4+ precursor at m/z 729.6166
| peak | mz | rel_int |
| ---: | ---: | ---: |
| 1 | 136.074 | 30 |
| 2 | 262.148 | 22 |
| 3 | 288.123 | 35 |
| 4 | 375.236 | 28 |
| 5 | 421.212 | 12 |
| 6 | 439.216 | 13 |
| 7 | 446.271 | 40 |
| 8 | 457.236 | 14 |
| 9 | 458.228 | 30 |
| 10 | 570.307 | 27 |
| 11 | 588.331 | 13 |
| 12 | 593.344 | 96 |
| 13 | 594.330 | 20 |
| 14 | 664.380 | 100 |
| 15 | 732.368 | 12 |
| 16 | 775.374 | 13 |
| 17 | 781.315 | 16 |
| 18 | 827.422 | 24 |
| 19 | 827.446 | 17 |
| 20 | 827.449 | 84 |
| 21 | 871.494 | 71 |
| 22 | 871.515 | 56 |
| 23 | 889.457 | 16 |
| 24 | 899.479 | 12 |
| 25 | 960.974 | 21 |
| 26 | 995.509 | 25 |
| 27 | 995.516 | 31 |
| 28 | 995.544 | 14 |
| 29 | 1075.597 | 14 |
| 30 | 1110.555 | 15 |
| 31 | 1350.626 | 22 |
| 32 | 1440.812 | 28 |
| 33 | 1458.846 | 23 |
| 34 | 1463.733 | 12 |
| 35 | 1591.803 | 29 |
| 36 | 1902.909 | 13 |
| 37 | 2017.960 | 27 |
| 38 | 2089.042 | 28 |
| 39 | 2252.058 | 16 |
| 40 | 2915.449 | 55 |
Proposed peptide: TADVAIDEIIVHDAQVDDPAYAFALSR
Match confidence: confident, 99%
Chemical formula: C129H199N33O44; Precursor error: +0.8 ppm; Matched intensity: 54%; Cleavages seen: 13 of 26
Assignments: immonium Y 136.074, y2 262.148, b3 288.123, y3 375.236, y4 446.271, b5 458.228, y5 593.344, y6 664.380, b14++ 732.368, y7 827.446, b18++ 960.974, y9 995.544, y10 1110.555, b14 1463.733, b15 1591.803, b18-H2O 1902.909, b19 2017.960, b20 2089.042, b21 2252.058, parent 2915.449

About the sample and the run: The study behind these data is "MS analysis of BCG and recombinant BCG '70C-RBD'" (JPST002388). The sample: organism: Mycobacterium bovis BCG; medium: Sauton medium; extract: SDS-PAGE gel band, in-gel trypsin digest. The protease here was trypsin. Acquisition instrument: TripleTOF 5600.